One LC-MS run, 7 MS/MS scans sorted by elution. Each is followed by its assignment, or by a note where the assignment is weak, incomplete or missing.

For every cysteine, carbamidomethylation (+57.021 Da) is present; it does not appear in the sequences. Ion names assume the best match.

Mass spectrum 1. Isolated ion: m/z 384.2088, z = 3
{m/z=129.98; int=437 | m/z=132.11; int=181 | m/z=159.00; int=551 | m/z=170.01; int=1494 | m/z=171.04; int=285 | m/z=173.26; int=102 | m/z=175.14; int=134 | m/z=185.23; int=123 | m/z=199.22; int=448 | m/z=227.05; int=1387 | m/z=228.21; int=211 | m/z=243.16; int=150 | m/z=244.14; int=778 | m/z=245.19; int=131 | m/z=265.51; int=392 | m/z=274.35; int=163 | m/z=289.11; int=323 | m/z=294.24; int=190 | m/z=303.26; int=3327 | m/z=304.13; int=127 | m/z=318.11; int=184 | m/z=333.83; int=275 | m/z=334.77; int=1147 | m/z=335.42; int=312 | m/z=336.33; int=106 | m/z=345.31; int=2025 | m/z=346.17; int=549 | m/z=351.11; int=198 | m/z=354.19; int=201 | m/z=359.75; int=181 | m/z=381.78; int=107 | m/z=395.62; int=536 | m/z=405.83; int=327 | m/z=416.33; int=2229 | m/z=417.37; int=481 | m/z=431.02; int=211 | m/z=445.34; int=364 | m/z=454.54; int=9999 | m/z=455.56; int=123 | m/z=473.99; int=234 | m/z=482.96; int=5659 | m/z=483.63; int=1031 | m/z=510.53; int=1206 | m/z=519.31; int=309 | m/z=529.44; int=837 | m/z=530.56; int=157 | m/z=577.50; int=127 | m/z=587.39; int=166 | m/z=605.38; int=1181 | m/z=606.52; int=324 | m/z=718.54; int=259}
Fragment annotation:
* 244.14 = b2
* 333.83 = y6^2+
* 345.31 = y3
* 405.83 = y8^2+
* 416.33 = y4
* 417.37 = y4 iso1
* 454.54 = y9^2+
* 482.96 = y10^2+
* 529.44 = y5
* 530.56 = y5 iso1
Sequences that fit:
* WGPGSHLAAVR | 0.99

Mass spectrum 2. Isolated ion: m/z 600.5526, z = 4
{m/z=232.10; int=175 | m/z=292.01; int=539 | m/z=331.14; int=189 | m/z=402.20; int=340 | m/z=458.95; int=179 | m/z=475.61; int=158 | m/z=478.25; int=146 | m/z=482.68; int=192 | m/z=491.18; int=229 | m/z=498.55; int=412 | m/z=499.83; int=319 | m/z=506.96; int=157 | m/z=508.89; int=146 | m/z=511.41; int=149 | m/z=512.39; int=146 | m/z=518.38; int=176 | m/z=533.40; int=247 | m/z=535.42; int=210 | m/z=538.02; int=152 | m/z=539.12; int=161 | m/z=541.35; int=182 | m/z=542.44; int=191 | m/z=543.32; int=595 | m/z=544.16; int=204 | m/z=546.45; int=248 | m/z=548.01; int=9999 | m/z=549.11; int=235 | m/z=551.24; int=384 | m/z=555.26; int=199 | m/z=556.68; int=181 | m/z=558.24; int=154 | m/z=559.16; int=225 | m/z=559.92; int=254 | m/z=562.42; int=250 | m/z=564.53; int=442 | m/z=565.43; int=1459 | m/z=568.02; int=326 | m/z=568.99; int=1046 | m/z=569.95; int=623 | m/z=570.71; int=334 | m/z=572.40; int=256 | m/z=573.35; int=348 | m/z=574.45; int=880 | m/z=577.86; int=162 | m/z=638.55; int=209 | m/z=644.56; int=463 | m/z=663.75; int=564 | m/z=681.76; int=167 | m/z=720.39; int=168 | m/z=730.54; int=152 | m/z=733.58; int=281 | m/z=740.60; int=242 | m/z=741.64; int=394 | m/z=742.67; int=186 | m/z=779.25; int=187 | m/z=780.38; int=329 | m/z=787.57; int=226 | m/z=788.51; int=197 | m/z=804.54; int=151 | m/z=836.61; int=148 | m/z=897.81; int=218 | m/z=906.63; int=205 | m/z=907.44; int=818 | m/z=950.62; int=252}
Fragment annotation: no assignments
Sequences that fit: unidentified

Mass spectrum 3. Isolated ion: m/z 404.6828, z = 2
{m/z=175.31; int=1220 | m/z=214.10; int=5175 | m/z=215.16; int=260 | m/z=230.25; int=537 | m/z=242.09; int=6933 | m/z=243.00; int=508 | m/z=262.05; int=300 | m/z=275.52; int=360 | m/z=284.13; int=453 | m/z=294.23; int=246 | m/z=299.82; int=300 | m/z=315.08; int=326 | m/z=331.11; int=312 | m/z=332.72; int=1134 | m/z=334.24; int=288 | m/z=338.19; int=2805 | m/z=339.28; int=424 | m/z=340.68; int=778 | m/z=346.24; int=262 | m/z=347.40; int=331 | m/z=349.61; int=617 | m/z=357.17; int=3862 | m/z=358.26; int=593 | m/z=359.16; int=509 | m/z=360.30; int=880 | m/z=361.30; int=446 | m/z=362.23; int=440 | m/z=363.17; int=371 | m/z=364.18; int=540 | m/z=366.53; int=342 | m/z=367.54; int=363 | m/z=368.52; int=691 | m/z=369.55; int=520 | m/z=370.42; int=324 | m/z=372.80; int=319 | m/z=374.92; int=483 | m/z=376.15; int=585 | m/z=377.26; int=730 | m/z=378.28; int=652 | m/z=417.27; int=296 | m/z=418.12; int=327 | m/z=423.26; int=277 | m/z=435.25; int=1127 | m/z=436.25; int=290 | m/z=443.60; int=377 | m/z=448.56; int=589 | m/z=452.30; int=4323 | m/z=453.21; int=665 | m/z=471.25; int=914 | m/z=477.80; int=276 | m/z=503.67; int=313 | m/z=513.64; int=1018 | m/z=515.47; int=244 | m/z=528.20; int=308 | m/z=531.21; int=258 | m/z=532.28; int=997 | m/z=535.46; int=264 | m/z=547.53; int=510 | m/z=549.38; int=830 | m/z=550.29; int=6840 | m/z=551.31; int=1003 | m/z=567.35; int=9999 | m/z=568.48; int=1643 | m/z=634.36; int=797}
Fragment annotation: no assignments
Sequences that fit: unassigned

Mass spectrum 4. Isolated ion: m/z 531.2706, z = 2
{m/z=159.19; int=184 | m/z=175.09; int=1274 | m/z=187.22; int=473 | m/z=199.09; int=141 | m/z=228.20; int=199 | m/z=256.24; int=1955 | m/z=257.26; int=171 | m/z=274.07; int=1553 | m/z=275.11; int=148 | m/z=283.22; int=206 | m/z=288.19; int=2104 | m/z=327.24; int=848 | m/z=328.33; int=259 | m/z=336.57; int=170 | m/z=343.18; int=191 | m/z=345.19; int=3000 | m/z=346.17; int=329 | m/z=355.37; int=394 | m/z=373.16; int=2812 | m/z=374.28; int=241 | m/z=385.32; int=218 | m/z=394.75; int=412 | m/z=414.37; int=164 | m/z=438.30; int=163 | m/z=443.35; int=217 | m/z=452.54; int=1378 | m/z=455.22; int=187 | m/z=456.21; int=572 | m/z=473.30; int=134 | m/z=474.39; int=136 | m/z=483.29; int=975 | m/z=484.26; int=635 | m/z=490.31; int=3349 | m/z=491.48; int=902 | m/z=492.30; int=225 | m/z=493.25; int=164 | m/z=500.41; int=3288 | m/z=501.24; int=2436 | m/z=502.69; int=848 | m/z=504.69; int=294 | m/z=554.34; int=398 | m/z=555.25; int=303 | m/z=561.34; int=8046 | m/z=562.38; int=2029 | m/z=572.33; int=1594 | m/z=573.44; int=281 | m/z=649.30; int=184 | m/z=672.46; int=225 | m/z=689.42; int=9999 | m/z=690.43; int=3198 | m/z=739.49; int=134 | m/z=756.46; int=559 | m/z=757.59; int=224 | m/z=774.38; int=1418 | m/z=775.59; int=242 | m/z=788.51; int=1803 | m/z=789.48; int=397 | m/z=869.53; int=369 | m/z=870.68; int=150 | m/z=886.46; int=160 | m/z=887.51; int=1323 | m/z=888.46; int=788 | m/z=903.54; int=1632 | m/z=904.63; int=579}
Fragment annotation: no assignments
Sequences that fit: not identified

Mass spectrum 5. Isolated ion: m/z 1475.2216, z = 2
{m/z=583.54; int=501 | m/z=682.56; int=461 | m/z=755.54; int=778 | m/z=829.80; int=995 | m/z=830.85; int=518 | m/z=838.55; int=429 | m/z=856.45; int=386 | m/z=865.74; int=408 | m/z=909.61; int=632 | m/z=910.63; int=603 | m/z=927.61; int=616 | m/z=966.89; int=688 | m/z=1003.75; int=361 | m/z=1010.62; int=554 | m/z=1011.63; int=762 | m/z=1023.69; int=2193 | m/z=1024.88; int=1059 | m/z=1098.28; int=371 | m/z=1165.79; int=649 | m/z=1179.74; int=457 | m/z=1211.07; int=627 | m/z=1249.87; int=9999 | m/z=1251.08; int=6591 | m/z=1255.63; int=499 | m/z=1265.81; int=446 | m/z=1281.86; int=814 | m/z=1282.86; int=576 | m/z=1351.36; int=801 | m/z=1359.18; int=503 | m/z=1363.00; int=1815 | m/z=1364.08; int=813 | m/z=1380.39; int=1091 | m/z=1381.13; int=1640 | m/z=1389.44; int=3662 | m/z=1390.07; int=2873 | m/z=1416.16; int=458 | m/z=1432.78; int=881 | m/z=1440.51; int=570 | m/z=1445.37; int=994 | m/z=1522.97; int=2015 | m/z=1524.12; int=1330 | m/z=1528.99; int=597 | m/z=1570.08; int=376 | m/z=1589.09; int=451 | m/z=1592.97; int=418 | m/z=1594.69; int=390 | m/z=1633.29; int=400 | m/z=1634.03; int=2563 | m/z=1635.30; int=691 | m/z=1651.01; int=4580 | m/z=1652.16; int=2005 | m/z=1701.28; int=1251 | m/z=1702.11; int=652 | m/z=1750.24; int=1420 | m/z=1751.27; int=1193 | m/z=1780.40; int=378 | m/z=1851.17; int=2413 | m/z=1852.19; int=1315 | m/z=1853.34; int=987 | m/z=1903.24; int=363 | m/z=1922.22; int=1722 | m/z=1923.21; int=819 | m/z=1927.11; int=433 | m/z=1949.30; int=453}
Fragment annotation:
* 583.54 = y5
* 682.56 = y6
* 829.80 = y7
* 830.85 = y7 iso1
* 909.61 = b8-H2O
* 927.61 = b8
* 966.89 = y8
* 1010.62 = b9-H2O
* 1011.63 = b9-NH3
* 1023.69 = y9
* 1024.88 = y9 iso1
* 1249.87 = y11
* 1363.00 = y12
* 1364.08 = y12 iso1
* 1380.39 = y24-H2O^2+
* 1389.44 = y24^2+
* 1522.97 = y13
* 1524.12 = y13 iso1
* 1634.03 = y14-NH3
* 1651.01 = y14
* 1652.16 = y14 iso1
* 1750.24 = y15
* 1751.27 = y15 iso1
* 1851.17 = y16
* 1852.19 = y16 iso1
* 1922.22 = y17
* 1923.21 = y17 iso1
* 1927.11 = b17
Sequences that fit:
* ATPCYYGNTATVQCLPEGHFVLVVPR | 0.99

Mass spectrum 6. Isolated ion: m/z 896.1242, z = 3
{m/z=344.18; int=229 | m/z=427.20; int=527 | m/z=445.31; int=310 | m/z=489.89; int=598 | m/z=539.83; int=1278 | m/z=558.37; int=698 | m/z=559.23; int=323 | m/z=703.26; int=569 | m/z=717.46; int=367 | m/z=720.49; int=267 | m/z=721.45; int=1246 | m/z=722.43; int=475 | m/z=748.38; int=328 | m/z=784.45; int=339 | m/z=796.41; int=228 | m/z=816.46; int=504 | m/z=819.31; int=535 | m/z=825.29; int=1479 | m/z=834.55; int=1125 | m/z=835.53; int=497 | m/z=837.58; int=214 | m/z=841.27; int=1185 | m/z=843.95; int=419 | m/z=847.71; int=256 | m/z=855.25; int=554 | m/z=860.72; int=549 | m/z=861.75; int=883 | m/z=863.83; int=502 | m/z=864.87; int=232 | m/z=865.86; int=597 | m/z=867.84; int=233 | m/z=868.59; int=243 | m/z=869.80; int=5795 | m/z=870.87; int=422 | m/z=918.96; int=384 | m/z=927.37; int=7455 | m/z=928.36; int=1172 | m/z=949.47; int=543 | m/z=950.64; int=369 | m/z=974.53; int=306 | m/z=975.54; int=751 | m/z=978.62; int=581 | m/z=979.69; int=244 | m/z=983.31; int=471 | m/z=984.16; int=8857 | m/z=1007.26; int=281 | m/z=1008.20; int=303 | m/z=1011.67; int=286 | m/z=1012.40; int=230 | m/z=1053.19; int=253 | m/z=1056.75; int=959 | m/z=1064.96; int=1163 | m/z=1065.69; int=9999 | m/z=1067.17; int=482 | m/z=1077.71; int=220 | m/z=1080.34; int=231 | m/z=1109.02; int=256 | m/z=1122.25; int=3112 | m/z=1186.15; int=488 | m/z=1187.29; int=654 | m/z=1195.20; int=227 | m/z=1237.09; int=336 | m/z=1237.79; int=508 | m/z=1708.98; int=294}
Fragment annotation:
* 427.20 = b4-H2O
* 445.31 = b4
* 489.89 = y8^2+
* 558.37 = b5
* 559.23 = b5 iso1
* 721.45 = b6
* 722.43 = b6 iso1
* 816.46 = b7-H2O
* 834.55 = b7
* 835.53 = b7 iso1
* 841.27 = y14^2+
* 855.25 = b15^2+
* 869.80 = y15^2+
* 927.37 = y16^2+
* 949.47 = b8
* 950.64 = b8 iso1
* 978.62 = y8
* 979.69 = y8 iso1
* 1064.96 = y18^2+
* 1077.71 = y9
* 1186.15 = y20^2+
* 1708.98 = b15
Sequences that fit:
* DVTELYLDGNQFTLVPKELSNYK | 0.90

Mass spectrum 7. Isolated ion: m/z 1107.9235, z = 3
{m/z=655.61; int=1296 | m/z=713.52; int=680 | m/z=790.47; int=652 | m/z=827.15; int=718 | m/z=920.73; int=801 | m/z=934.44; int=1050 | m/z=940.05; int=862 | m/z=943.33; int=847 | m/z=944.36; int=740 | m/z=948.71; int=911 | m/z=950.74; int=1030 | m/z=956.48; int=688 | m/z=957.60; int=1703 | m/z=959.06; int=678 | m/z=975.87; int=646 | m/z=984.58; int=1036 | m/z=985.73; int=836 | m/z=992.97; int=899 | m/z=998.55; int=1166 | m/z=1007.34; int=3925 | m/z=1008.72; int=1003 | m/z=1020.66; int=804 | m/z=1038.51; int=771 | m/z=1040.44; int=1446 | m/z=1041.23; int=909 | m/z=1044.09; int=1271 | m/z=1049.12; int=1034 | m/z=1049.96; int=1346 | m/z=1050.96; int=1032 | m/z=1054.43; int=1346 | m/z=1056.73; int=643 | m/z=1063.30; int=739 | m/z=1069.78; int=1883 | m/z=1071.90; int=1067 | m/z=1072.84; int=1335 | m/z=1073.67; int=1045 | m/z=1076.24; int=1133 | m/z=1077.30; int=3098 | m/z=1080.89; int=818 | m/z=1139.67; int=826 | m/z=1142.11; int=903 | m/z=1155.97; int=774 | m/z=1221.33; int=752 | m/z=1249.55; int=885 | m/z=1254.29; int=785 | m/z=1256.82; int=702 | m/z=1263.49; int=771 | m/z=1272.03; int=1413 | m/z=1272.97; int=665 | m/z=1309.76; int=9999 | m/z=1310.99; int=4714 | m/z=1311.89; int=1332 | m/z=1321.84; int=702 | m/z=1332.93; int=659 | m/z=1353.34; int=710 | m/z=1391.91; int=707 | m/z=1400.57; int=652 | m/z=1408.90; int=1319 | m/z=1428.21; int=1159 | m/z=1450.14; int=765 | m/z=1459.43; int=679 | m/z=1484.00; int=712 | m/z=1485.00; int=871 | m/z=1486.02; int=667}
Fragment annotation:
* 655.61 = y11^2+
* 948.71 = b17-H2O^2+
* 957.60 = b17^2+
* 998.55 = y8
* 1007.34 = b18^2+
* 1069.78 = b9 or y19-H2O^2+
* 1309.76 = y11
* 1391.91 = y12-NH3
* 1459.43 = y26^2+
Sequences that fit:
* LYKTASYLEPYDLLTAAVPITDTLYVM[+15.9949]LK | 0.90

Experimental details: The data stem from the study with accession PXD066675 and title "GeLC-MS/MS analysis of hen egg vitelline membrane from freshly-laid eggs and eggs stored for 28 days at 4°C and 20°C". The material is from Gallus gallus. The study asks how the proteome of the hen egg vitelline membrane changes during 28 days of egg storage at 4 °C and at 20 °C. Membranes from freshly laid eggs and from stored eggs were pooled (six pools of four eggs per condition) and analysed by label-free GeLC-MS/MS in technical triplicate. Conditions of this sample: strain: Lohmann Tradition laying hens; material: egg vitelline membrane; time: 28 days storage; treatment: storage at 20 °C. Proteins were proteolysed with trypsin. Data were collected on LTQ Orbitrap Velos. Fragments were measured at unit resolution, so match them within 0.5 m/z.